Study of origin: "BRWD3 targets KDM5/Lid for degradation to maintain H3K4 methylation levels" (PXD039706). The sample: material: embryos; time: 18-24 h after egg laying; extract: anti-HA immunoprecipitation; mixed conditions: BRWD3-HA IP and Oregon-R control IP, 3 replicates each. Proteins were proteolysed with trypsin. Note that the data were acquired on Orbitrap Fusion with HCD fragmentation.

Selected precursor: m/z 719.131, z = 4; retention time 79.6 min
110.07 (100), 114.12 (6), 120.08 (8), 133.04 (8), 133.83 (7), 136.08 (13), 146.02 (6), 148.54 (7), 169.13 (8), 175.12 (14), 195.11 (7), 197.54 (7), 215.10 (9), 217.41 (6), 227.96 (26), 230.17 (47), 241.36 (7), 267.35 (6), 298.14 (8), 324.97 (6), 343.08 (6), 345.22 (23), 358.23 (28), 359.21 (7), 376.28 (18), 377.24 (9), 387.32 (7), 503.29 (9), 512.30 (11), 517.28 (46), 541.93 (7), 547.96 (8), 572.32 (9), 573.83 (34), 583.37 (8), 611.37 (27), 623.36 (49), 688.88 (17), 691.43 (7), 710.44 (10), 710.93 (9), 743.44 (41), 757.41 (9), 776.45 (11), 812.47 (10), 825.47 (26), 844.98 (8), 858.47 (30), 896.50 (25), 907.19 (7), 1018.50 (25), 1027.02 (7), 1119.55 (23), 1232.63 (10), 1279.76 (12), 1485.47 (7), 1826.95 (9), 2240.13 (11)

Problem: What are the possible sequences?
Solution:
1. (tmt)-QPGVVDAHLVMHQLTC(cam)N(deam)GVLEGIR: confident

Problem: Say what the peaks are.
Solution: {"immonium H": 110.07, "b10++": 623.36, "intact tag": 230.17, "b8++": 517.28, "y7": 743.44, "b9++": 573.83, "y8": 858.47, "b1": 358.23, "b4": 611.37, "b6": 825.47, "b7": 896.50, "y9": 1018.50, "y10": 1119.55, "y3": 345.22, "b11++": 688.88, "y1": 175.12, "b3": 512.30, "b5": 710.44, "y11": 1232.63, "b12++": 757.41, "int(VD)": 215.10, "b13+++": 547.96, "immonium C(cam)": 133.04, "a4": 583.37}

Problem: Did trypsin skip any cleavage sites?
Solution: None.

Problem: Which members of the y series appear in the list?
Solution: y1, y3, y7, y8, y9, y10 and y11.